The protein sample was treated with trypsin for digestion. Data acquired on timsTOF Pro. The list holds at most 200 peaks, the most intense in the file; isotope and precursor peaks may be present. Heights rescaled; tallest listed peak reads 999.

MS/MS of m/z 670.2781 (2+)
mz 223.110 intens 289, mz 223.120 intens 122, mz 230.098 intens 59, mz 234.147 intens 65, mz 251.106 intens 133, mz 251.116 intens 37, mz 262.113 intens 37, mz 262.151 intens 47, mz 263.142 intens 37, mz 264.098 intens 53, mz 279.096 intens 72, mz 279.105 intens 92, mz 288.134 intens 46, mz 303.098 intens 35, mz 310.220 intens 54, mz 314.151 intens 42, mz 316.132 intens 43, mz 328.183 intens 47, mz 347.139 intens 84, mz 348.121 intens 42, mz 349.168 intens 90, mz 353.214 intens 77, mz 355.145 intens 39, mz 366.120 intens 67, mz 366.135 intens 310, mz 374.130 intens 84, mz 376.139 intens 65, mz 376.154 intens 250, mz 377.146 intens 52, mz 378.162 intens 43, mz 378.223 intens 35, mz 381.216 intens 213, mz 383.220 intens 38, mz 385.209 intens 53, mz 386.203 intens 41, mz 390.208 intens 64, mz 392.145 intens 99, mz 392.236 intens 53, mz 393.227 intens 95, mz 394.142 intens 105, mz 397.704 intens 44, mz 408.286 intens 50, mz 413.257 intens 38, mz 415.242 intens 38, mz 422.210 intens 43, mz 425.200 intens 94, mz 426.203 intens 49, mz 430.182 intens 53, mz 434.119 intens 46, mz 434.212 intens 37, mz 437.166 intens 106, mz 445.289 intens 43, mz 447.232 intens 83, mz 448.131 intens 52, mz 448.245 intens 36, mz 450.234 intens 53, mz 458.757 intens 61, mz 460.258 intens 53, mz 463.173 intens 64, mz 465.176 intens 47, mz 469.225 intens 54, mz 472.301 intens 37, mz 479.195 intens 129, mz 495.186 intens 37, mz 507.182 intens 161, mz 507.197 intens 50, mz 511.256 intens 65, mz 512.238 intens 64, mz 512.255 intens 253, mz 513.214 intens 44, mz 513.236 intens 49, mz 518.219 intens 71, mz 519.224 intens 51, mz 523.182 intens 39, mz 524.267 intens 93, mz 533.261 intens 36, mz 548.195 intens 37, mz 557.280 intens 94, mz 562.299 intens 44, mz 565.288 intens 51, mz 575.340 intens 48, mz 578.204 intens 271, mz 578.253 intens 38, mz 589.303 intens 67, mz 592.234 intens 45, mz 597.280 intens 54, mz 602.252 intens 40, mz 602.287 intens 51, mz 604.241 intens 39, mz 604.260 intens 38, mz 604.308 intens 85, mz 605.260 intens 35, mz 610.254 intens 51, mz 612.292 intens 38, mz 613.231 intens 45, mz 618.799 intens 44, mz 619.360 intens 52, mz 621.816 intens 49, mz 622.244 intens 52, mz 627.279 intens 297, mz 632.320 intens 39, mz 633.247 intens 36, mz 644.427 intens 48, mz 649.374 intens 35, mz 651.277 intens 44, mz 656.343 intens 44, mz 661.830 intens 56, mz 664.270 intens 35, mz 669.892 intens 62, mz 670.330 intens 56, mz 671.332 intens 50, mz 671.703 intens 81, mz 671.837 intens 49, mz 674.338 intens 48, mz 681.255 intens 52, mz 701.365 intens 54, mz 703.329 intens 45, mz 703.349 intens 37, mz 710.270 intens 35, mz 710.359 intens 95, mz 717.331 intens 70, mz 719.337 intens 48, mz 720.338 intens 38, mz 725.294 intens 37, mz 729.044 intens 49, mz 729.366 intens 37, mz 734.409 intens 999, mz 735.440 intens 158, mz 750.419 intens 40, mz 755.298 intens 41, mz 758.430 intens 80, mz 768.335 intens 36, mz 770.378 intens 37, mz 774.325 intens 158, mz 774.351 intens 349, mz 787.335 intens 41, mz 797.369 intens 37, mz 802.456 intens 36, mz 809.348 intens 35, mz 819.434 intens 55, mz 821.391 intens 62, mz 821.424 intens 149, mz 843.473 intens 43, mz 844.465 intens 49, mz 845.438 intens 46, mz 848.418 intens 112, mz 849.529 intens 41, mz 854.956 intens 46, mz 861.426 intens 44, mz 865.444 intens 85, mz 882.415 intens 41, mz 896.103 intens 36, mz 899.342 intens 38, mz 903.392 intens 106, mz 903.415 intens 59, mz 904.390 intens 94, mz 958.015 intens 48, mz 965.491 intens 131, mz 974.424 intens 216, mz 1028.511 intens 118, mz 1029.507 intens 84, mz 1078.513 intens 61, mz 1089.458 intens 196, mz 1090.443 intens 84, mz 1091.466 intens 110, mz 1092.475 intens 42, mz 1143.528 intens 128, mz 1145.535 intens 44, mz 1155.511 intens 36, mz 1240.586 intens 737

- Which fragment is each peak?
  a2+	223.110
y2+	234.147
b2+	251.106
y5++	314.151
b3-H2O+	348.121
b3+	366.135
y3+	381.216
internal-EFD	392.145
internal-FDM	394.142
b4+	437.166
y4+	512.255
b5-H2O+	548.195
y5-NH3+	610.254
y5+	627.279
y6+	774.351
y7+	903.392
y7+ 13C	904.390
y8+	974.424
y9+	1089.458

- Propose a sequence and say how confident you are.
  SYN[Deamidated]AEFDMFSK
Certainty: near certain, 99%

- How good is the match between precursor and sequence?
  Calculation gives m/z 670.2792, hence an error of -1.6 ppm.

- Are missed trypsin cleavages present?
  No site was missed.

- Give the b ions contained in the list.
  b2, b3 and b4.

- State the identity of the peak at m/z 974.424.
  The ion at m/z 974.424 is y8+, corresponding to the last 8 residues (AEFDMFSK), charge 1+.